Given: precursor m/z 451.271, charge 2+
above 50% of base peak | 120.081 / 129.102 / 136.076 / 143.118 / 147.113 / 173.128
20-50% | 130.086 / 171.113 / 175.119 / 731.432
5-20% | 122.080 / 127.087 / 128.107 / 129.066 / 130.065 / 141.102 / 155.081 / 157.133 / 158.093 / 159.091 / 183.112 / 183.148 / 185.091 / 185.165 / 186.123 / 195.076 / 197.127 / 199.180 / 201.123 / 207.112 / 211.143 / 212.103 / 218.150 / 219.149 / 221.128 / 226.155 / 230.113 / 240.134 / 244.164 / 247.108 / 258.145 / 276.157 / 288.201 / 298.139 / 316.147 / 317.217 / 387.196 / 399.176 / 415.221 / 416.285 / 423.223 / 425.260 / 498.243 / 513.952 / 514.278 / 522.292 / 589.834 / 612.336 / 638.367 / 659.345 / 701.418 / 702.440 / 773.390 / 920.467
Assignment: GIDSLVVAK
How sure: almost certain
Competing matches: none close
Mods: none
Chemical formula: C40H72N10O13
Explained intensity: 35%
Backbone bonds with an ion: 5 of 8
Precursor neutral mass: 900.527 Da
Order taken from the database: G1-I2, D3-L5
Fragment ions:
129.102 → y1-H2O
143.118 → a2
147.113 → y1
130.086 → y1-NH3
171.113 → b2
731.432 → y7
201.123 → y2-NH3
218.150 → y2
415.221 → DSLV internal
317.217 → y3
258.145 → a3
416.285 → y4

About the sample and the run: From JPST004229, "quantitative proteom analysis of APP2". Material from Arabidopsis thaliana was analysed. Protease used: trypsin. Acquisition: HCD on Orbitrap Exploris 480.